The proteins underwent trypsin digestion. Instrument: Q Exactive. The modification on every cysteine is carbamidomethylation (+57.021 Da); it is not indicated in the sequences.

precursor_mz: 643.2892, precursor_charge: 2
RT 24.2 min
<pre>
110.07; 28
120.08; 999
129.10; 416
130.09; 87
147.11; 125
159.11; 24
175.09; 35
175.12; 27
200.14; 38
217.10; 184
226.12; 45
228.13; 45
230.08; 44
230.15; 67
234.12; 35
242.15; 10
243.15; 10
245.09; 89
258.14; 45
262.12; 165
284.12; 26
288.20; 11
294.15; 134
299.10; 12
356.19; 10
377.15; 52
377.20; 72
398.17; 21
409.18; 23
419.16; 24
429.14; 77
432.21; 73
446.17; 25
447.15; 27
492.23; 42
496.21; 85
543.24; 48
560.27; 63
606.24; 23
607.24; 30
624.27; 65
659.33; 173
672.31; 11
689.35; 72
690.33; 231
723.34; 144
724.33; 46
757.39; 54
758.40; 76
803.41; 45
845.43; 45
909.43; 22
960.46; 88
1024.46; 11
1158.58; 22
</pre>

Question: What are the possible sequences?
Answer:
1. FNDSVVQSDM[+15.9949]K	confident, 99%

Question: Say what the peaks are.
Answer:
120.08 → Imm-F
129.10 → y1-18
659.33 → y6-64
262.12 → b2
723.34 → y6
294.15 → y2
147.11 → y1
245.09 → b2-17
960.46 → y9-64
130.09 → y1-17
496.21 → y4
432.21 → y4-64
230.15 → y2-64
624.27 → y5
377.15 → b3
228.13 → int VQ
845.43 → y8-64
230.08 → int ND
200.14 → int VQ-28
234.12 → a2
607.24 → y5-17
447.15 → b4-17
409.18 → y3
909.43 → y8
1024.46 → y9

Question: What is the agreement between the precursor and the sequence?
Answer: The expected m/z is 643.2901, making the error -1.4 ppm.

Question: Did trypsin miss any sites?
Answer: No, none.

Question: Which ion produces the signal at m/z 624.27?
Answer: Peak m/z 624.27 -> y5: the last 5 residues (QSDMK), charge 1+.